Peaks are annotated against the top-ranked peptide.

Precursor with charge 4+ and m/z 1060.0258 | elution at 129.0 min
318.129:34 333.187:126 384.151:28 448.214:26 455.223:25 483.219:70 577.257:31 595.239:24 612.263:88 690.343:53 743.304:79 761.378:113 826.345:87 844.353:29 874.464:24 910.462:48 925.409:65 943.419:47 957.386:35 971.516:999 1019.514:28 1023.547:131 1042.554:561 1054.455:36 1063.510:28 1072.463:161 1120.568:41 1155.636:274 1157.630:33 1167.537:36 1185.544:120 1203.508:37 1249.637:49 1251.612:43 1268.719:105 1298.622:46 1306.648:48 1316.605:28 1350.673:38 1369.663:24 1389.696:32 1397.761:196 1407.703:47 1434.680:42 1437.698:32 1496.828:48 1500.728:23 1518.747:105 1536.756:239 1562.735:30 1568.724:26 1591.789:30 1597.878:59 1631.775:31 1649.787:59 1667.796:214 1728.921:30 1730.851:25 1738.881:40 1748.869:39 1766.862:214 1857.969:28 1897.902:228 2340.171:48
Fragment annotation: 333.19: y3+ +GTR; 448.21: y4+ +D; 577.26: y5+ +E; 690.34: y6+ +I; 761.38: y7+ +A; 874.46: y8+ +I; 971.52: y9+ +P; 1042.55: y10+ +A; 1155.64: y11+ +I; 1268.72: y12+ +L; 1397.76: y13+ +E; 1496.83: y14+ +V; 1597.88: y15+ +T; 1728.92: y16+ +M; 1857.97: y17+ +E; 2340.17: y22+; 318.13: b3+ +TTD; 910.46: b9+; 1023.55: b10+ +L; 1249.64: b12+ +PE; 1407.70: b14+ +GT; 1536.76: b15+ +E; 1667.80: b16+ +M; 1766.86: b17+ +V; 1897.90: b18+ +M; 1389.70: b14-H2O+; 1518.75: b15-H2O+; 1649.79: b16-H2O+; 1748.87: b17-H2O+; 384.15: int. PGDN; 483.22: int. PGDNV; 612.26: int. PGDNVE
Match: TTDVTGVVHLPEGTEMVMPGDNVEMTVELIAPIAIEDGTR
Probability: 0.99
Modifications: none
Mass error: +2.4 ppm
Intensity explained: 75%
Protein: Elongation factor Tu (tuf, P64028)
Residues: 335-374
Organism: Staphylococcus aureus
Neutral mass: 4236.074 Da
Residues whose order the peaks leave open: T1-D3, V4-H9, P11-E12, G13-T14, P19-V23, G38-R40

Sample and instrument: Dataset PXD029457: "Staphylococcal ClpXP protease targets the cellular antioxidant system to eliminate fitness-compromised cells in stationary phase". The specimen is from Staphylococcus aureus. Cleavage enzyme: trypsin. Mass spectrometer: Orbitrap Fusion Lumos.